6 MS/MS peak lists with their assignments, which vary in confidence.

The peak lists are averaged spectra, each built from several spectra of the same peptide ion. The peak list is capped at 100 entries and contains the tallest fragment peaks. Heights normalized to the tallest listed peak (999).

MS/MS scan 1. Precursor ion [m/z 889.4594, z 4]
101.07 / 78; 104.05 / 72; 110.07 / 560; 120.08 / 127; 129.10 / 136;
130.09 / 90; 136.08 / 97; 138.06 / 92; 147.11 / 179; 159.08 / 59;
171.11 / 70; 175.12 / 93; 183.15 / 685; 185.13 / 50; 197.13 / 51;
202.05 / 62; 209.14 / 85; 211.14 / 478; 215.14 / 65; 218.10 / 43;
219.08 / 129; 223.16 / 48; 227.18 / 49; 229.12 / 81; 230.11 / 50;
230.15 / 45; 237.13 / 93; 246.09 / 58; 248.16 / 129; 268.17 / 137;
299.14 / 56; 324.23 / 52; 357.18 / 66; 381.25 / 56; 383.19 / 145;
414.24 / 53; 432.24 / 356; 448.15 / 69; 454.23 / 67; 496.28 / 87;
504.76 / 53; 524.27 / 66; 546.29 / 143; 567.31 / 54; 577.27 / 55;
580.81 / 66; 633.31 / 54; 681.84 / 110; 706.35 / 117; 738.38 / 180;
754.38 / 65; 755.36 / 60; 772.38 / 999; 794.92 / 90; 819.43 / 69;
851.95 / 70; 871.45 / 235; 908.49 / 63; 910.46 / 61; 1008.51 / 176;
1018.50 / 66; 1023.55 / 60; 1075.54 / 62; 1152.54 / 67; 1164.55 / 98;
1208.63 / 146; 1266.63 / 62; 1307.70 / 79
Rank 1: LPLGN[+0.9840]ATQVQHLSDLLNMSDVVSLHVPENPSTK (secure)
Mods: deamidation on N5
What each peak is:
* 101.07 = immonium Q
* 104.05 = immonium M
* 110.07 = immonium H
* 129.10 = y1-H2O
* 130.09 = y1-NH3
* 147.11 = y1
* 171.11 = internal-LG
* 183.15 = a2
* 197.13 = internal-VP
* 209.14 = internal-HV-CO
* 211.14 = b2
* 218.10 = internal-NM-CO
* 219.08 = internal-MS
* 227.18 = internal-LL
* 229.12 = internal-DL
* 230.11 = internal-TQ
* 230.15 = y2-H2O
* 237.13 = internal-HV
* 246.09 = internal-NM
* 248.16 = y2
* 268.17 = internal-PLG
* 299.14 = internal-NPS
* 324.23 = b3
* 357.18 = internal-LGN[+0.9840]A
* 381.25 = b4
* 383.19 = internal-PLGN[+0.9840]
* 414.24 = y4-H2O
* 432.24 = y4
* 448.15 = internal-NMSD
* 454.23 = internal-PLGN[+0.9840]A
* 496.28 = b5
* 504.76 = y9(2+)
* 546.29 = y5
* 567.31 = b6
* 580.81 = b11(2+)
* 738.38 = b14(2+)
* 754.38 = y7-H2O
* 755.36 = y7-NH3
* 772.38 = y7
* 794.92 = b15(2+)
* 871.45 = y8
* 908.49 = b17(2+)
* 1008.51 = y9
* 1023.55 = b10
* 1208.63 = y11
* 1266.63 = y23(2+)
* 1307.70 = y12

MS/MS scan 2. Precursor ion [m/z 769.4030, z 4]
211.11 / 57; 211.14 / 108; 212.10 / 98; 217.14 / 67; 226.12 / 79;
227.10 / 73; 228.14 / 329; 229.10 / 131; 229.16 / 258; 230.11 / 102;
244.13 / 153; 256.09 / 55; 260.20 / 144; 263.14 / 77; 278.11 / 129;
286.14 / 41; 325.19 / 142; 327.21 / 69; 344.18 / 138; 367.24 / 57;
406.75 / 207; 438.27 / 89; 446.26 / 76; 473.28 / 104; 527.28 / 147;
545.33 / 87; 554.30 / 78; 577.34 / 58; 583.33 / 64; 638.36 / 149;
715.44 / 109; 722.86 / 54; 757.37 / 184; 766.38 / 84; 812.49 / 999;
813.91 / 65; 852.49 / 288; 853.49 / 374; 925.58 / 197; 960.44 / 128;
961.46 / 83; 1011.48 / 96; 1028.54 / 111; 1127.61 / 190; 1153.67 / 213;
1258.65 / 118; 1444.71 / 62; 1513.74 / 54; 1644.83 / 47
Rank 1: LNVTLTRDDVMGESLYNPMLPGIVADLK (secure)
Mods: none
What each peak is:
* 211.11 = b2-NH3
* 211.14 = internal-LP
* 212.10 = internal-NP
* 228.14 = b2
* 229.10 = internal-PM
* 260.20 = y2
* 278.11 = internal-YN
* 286.14 = internal-VAD
* 327.21 = b3
* 367.24 = internal-PGIV
* 406.75 = y8(2+)
* 438.27 = internal-PGIVA
* 446.26 = y4
* 545.33 = y5
* 577.34 = y11(2+)
* 715.44 = y7
* 722.86 = b13(2+)
* 757.37 = b14-H2O(2+)
* 766.38 = b14(2+)
* 812.49 = y8
* 813.91 = b15-H2O(2+)
* 925.58 = y9
* 1028.54 = b9
* 1127.61 = b10
* 1153.67 = y11
* 1258.65 = b11
* 1444.71 = b13
* 1513.74 = b14-H2O
* 1644.83 = b15

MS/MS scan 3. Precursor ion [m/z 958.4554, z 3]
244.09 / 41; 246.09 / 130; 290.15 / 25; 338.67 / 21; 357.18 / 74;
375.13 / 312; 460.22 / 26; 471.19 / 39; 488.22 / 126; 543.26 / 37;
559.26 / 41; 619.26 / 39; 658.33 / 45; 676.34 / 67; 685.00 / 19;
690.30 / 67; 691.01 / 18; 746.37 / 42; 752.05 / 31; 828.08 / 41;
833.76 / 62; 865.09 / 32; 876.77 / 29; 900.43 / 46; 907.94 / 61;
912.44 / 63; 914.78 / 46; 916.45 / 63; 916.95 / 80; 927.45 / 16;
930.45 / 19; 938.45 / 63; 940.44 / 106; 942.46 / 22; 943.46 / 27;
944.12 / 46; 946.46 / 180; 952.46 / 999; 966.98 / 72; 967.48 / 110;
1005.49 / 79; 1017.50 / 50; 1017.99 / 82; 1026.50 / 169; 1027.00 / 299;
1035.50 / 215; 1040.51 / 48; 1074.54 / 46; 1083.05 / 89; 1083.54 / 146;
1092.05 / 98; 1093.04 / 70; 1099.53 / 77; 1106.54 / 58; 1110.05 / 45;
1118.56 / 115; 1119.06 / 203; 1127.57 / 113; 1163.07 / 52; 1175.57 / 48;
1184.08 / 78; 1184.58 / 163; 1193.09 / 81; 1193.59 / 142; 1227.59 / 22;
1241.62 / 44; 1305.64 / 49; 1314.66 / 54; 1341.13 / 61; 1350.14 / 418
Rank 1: MNELMALHTGQ[+0.9840]SLEQIERDTERDR (outside chance); alternatively MN[+0.9840]ELMALHTGQSLEQIERDTERDR (outside chance); alternatively MNELMALHTGQSLEQ[+0.9840]IERDTERDR (outside chance)
What each peak is (best match):
* 244.09 = internal-NE
* 246.09 = b2
* 290.15 = y2
* 338.67 = y5(2+)
* 357.18 = internal-NEL
* 375.13 = b3
* 460.22 = a4
* 471.19 = b4-NH3
* 488.22 = b4
* 619.26 = b5
* 658.33 = y5-H2O
* 676.34 = y5
* 690.30 = b6
* 833.76 = y21(3+)
* 876.77 = y22(3+)
* 907.94 = y15-H2O(2+)
* 912.44 = a8
* 914.78 = y23(3+)
* 916.95 = y15(2+)
* 930.45 = y7-NH3
* 940.44 = b8
* 952.46 = precursor-H2O(3+)
* 967.48 = y16(2+)
* 1027.00 = y17-H2O(2+)
* 1083.54 = y18-H2O(2+)
* 1099.53 = b19(2+)
* 1119.06 = y19-H2O(2+)
* 1184.58 = y20-H2O(2+)
* 1193.59 = y20(2+)
* 1227.59 = b11
* 1241.62 = y21-NH3(2+)
* 1305.64 = y22-H2O(2+)
* 1314.66 = y22(2+)
* 1341.13 = b23-H2O(2+)
* 1350.14 = b23(2+)

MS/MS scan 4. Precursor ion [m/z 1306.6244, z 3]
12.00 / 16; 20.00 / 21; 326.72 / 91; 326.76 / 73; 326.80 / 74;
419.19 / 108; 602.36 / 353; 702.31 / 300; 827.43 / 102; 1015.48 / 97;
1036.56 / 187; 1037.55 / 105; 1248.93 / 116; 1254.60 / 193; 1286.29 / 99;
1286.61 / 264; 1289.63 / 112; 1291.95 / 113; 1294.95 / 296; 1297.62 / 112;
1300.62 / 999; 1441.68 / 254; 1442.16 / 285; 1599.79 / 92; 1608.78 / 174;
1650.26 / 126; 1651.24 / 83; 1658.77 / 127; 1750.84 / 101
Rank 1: MMRPGEPPTREAAESLFENLFFSEDRYDLSAVGR (uncertain)
What each peak is:
* 419.19 = b3
* 602.36 = y6
* 702.31 = b6
* 1015.48 = b18(2+)
* 1036.56 = y9
* 1037.55 = y9+i
* 1300.62 = precursor-H2O(3+)
* 1441.68 = b25(2+)
* 1442.16 = b25(2+)+i
* 1599.79 = y28-H2O(2+)
* 1608.78 = y28(2+)
* 1650.26 = b28-NH3(2+)
* 1658.77 = b28(2+)

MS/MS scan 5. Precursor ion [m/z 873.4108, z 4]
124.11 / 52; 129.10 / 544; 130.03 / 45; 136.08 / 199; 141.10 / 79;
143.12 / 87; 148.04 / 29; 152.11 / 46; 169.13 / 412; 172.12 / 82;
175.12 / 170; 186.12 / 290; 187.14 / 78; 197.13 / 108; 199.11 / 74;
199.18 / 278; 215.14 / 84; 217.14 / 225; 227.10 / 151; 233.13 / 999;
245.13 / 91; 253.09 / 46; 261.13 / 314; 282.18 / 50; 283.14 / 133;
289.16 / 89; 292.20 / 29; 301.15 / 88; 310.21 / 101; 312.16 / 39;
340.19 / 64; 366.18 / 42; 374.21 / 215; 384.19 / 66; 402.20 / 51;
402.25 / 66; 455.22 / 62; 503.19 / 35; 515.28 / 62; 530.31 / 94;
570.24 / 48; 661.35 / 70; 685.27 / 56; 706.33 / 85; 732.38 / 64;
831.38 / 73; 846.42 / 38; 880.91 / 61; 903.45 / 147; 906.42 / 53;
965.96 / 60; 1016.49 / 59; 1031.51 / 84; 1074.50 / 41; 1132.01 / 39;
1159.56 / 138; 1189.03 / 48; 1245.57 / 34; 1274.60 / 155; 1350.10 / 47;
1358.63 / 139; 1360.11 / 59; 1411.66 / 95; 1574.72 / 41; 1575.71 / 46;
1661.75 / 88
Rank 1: M[+15.9949]ILTDGKPEIDDDTGLVSYHDQQGNAMQINR (secure)
Mods: oxidation on M1
What each peak is:
* 136.08 = immonium Y
* 175.12 = y1
* 186.12 = internal-GK
* 187.14 = internal-LT-CO
* 197.13 = b2-CH4SO
* 199.11 = internal-PE-CO
* 215.14 = internal-LT
* 227.10 = internal-PE
* 233.13 = a2
* 253.09 = internal-HD
* 261.13 = b2
* 289.16 = y2
* 301.15 = internal-DGK
* 310.21 = b3-CH4SO
* 340.19 = internal-PEI
* 374.21 = b3
* 402.20 = internal-TDGK
* 402.25 = y3
* 455.22 = internal-PEID
* 503.19 = internal-SYHD
* 530.31 = y4
* 570.24 = internal-PEIDD
* 661.35 = y5
* 685.27 = internal-PEIDDD
* 706.33 = y12(2+)
* 732.38 = y6
* 831.38 = y14(2+)
* 846.42 = y7
* 880.91 = y15(2+)
* 903.45 = y8
* 965.96 = y17(2+)
* 1016.49 = y18(2+)
* 1031.51 = y9
* 1159.56 = y10
* 1189.03 = y21(2+)
* 1245.57 = y22(2+)
* 1274.60 = y11
* 1350.10 = y24-NH3(2+)
* 1358.63 = y24(2+)
* 1411.66 = y12
* 1574.72 = y13
* 1575.71 = y13+i
* 1661.75 = y14

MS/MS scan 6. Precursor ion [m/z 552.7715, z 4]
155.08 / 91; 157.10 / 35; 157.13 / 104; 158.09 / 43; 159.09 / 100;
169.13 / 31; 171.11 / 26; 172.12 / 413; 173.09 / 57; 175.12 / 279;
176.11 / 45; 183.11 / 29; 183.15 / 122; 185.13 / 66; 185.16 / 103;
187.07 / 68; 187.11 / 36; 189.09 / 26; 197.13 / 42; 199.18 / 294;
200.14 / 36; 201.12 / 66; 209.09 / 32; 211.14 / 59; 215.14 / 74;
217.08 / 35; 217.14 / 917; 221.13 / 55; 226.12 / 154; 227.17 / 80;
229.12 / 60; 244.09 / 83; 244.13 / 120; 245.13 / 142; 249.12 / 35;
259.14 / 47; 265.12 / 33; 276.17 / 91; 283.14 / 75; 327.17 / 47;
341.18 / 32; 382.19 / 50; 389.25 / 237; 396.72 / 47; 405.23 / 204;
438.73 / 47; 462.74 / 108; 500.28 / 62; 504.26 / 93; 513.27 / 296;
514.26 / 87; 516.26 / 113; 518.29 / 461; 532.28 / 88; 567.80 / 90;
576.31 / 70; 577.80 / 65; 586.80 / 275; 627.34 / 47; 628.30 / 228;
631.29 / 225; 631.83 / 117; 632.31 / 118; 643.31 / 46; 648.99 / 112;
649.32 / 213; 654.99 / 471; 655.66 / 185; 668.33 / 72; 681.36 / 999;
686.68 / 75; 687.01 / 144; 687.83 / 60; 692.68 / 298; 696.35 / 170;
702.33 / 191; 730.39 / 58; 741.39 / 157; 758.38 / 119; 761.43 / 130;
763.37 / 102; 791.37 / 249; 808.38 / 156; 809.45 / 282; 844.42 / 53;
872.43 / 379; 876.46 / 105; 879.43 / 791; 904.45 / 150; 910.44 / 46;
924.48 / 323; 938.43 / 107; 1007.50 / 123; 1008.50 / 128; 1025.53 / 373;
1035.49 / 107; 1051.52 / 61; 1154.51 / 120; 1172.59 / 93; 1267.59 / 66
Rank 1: MIIRDEN[+0.9840]YFTDKYELTR (secure)
Mods: deamidation on N7
What each peak is:
* 158.09 = y1-NH3
* 175.12 = y1
* 189.09 = internal-TD-CO
* 197.13 = internal-LT-H2O
* 199.18 = internal-II-CO
* 215.14 = internal-LT
* 217.08 = internal-TD
* 217.14 = a2
* 221.13 = internal-FT-CO
* 227.17 = internal-II
* 244.13 = internal-DK
* 245.13 = b2
* 249.12 = internal-FT
* 259.14 = y2-NH3
* 276.17 = y2
* 341.18 = y5(2+)
* 389.25 = y3
* 396.72 = y6-NH3(2+)
* 405.23 = y6(2+)
* 462.74 = y7(2+)
* 500.28 = y4-H2O
* 504.26 = y8-H2O(2+)
* 513.27 = y8(2+)
* 514.26 = internal-IRDE
* 518.29 = y4
* 577.80 = y9-H2O(2+)
* 586.80 = y9(2+)
* 668.33 = y10(2+)
* 681.36 = y5
* 730.39 = a6
* 758.38 = b6
* 809.45 = y6
* 924.48 = y7
* 1008.50 = y8-NH3
* 1025.53 = y8
* 1172.59 = y9

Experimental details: Sample source (organism): Escherichia coli. Fragmentation: HCD.